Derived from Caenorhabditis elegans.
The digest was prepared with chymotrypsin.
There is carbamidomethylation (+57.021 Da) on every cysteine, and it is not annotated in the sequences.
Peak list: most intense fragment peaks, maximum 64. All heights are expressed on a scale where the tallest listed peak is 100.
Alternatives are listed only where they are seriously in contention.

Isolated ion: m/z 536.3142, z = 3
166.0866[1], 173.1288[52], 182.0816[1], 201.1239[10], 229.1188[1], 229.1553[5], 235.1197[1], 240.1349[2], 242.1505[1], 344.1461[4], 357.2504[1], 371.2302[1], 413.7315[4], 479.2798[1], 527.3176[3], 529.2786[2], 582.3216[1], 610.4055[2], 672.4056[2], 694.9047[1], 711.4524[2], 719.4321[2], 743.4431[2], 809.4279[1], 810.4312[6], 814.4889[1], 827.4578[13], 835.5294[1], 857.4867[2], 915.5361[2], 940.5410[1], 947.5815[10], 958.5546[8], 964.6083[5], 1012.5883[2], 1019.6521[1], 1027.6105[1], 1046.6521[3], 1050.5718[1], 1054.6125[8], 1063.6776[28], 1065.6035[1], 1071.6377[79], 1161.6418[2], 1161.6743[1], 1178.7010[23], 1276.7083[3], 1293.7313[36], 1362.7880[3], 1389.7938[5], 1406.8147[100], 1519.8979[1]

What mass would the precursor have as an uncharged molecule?
The value is 1605.921 Da, the product of (m/z − 1.00728) and 3.

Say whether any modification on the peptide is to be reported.
No.

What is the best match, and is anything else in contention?
SIIDDVPRTPRKPL
Probability correct: 0.99

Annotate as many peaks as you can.
1406.81 [y12], 173.13 [a2], 1293.73 [y11], 1063.68 [y9], 1178.70 [y10], 201.12 [b2], 947.58 [y8-NH3], 964.61 [y8], 1389.79 [y12-NH3], 229.16 [y2], 344.15 [int IDD], 1276.71 [y11-NH3], 1046.65 [y9-NH3], 610.41 [y5], 711.45 [y6], 694.90 [y12-H2O++], 229.12 [int ID], 357.25 [y3], 1519.90 [y13], 1161.67 [y10-NH3]